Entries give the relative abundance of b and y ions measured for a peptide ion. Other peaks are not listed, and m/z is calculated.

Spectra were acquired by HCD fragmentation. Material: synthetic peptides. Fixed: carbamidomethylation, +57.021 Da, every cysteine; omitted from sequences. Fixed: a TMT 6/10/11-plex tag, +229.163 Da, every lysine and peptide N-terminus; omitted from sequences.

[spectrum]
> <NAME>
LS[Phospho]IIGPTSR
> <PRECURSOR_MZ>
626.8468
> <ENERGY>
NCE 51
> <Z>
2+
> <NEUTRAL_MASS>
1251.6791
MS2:
m=175.119 i=970 (y(1))
m=259.140 i=20 (y(5)²⁺)
m=262.151 i=250 (y(2))
m=343.254 i=1000 (b(1))
m=363.199 i=40 (y(3))
m=460.251 i=100 (y(4))
m=510.253 i=30 (b(2))
m=517.273 i=190 (y(5))
m=630.357 i=60 (y(6))
m=743.441 i=40 (y(7))

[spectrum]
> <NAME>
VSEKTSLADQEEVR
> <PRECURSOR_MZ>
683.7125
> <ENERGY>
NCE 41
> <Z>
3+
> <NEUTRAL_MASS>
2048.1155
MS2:
m=175.119 i=880 (y(1))
m=274.187 i=920 (y(2))
m=329.239 i=320 (b(1))
m=403.230 i=250 (y(3))
m=416.271 i=120 (b(2))
m=451.789 i=200 (b(4)²⁺)
m=502.313 i=110 (b(5)²⁺)
m=545.313 i=270 (b(3))
m=545.829 i=370 (b(6)²⁺)
m=602.371 i=330 (b(7)²⁺)
m=637.890 i=280 (b(8)²⁺)
m=660.331 i=910 (y(5))
m=695.403 i=1000 (b(9)²⁺)
m=752.912 i=70 (y(11)²⁺)
m=759.432 i=190 (b(10)²⁺)
m=775.358 i=140 (y(6))
m=823.954 i=240 (b(11)²⁺)
m=846.395 i=150 (y(7))
m=860.949 i=250 (y(13)²⁺)
m=888.475 i=150 (b(12)²⁺)
m=938.009 i=80 (b(13)²⁺)
m=959.479 i=90 (y(8))
m=1046.511 i=180 (y(9))
m=1147.559 i=100 (y(10))

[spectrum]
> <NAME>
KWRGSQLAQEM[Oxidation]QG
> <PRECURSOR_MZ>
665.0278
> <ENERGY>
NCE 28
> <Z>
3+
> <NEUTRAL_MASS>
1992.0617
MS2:
m=204.098 i=280 (y(2))
m=351.133 i=220 (y(3))
m=480.176 i=40 (y(4))
m=601.364 i=150 (b(6)²⁺)
m=608.234 i=40 (y(5))
m=657.906 i=280 (b(7)²⁺)
m=679.272 i=20 (y(6))
m=693.424 i=510 (b(8)²⁺)
m=757.454 i=710 (b(9)²⁺)
m=821.975 i=1000 (b(10)²⁺)
m=895.493 i=610 (b(11)²⁺)

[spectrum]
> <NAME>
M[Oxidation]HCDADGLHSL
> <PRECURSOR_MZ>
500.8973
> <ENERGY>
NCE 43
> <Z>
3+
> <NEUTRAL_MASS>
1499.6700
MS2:
m=110.071 i=1000 (immonium H)
m=132.102 i=70 (y(1))
m=219.134 i=50 (y(2))
m=257.636 i=30 (b(2)²⁺)
m=337.651 i=30 (b(3)²⁺)
m=356.193 i=80 (y(3))
m=377.206 i=90 (b(1))
m=395.165 i=150 (b(4)²⁺)
m=430.683 i=40 (b(5)²⁺)
m=488.197 i=80 (b(6)²⁺)
m=514.265 i=80 (b(2))
m=516.707 i=90 (b(7)²⁺)
m=526.298 i=10 (y(5))
m=1032.408 i=10 (b(7))

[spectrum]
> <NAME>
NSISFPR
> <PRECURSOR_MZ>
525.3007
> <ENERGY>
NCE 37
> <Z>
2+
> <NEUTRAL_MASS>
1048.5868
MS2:
m=175.119 i=478 (y(1))
m=272.172 i=300 (y(2))
m=344.213 i=256 (b(1))
m=419.240 i=56 (y(3))
m=431.245 i=411 (b(2))
m=506.272 i=122 (y(4))
m=544.329 i=378 (b(3))
m=619.356 i=111 (y(5))
m=631.361 i=1000 (b(4))
m=706.388 i=222 (y(6))
m=778.430 i=467 (b(5))

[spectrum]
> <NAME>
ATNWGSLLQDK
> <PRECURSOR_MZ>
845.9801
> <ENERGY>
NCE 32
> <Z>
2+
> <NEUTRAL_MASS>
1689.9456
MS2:
m=301.207 i=310 (b(1))
m=376.276 i=1000 (y(1))
m=402.255 i=190 (b(2))
m=491.303 i=230 (y(2))
m=516.298 i=320 (b(3))
m=619.361 i=260 (y(3))
m=702.377 i=210 (b(4))
m=732.445 i=220 (y(4))
m=759.399 i=140 (b(5))
m=932.561 i=130 (y(6))
m=959.515 i=220 (b(7))
m=989.583 i=330 (y(7))
m=1072.599 i=180 (b(8))
m=1175.662 i=150 (y(8))
m=1200.657 i=100 (b(9))
m=1289.705 i=110 (y(9))
m=1315.684 i=350 (b(10))
m=1390.753 i=120 (y(10))

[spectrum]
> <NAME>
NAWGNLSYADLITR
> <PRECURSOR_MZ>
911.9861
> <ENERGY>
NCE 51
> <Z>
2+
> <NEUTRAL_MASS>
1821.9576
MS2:
m=175.119 i=520 (y(1))
m=276.167 i=120 (y(2))
m=344.213 i=1000 (b(1))
m=389.251 i=50 (y(3))
m=415.250 i=490 (b(2))
m=502.335 i=240 (y(4))
m=601.330 i=160 (b(3))
m=617.362 i=10 (y(5))
m=658.351 i=200 (b(4))
m=772.394 i=320 (b(5))
m=851.462 i=10 (y(7))
m=885.478 i=40 (b(6))
m=972.510 i=30 (b(7))

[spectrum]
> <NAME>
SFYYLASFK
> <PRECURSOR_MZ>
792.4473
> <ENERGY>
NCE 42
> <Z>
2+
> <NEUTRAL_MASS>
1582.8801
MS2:
m=317.202 i=1000 (b(1))
m=376.276 i=510 (y(1))
m=464.271 i=690 (b(2))
m=523.344 i=220 (y(2))
m=610.376 i=290 (y(3))
m=627.334 i=650 (b(3))
m=681.413 i=260 (y(4))
m=790.397 i=470 (b(4))
m=794.497 i=140 (y(5))
m=903.481 i=230 (b(5))
m=957.561 i=80 (y(6))
m=974.518 i=120 (b(6))
m=1061.551 i=40 (b(7))
m=1120.624 i=30 (y(7))

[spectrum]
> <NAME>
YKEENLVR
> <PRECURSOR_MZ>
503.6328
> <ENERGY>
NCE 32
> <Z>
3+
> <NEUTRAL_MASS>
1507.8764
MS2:
m=175.119 i=780 (y(1))
m=274.187 i=30 (y(2))
m=375.749 i=70 (b(2)²⁺)
m=387.271 i=30 (y(3))
m=393.234 i=40 (b(1))
m=440.271 i=180 (b(3)²⁺)
m=501.314 i=140 (y(4))
m=504.792 i=260 (b(4)²⁺)
m=558.832 i=130 (y(7)²⁺)
m=561.813 i=840 (b(5)²⁺)
m=618.355 i=1000 (b(6)²⁺)
m=630.357 i=110 (y(5))
m=667.890 i=700 (b(7)²⁺)
m=759.400 i=50 (y(6))

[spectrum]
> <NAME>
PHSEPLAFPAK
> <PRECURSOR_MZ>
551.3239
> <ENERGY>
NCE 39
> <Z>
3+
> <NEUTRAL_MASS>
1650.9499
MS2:
m=232.645 i=70 (b(2)²⁺)
m=272.686 i=430 (y(3)²⁺)
m=276.161 i=70 (b(3)²⁺)
m=340.682 i=250 (b(4)²⁺)
m=346.221 i=40 (y(4)²⁺)
m=376.276 i=620 (y(1))
m=389.208 i=990 (b(5)²⁺)
m=445.750 i=230 (b(6)²⁺)
m=447.313 i=490 (y(2))
m=464.282 i=270 (b(2))
m=481.269 i=70 (b(7)²⁺)
m=544.366 i=1000 (y(3))
m=680.357 i=470 (b(4))
m=691.434 i=180 (y(4))
m=762.471 i=70 (y(5))
m=777.409 i=40 (b(5))
m=890.493 i=90 (b(6))
m=961.530 i=140 (b(7))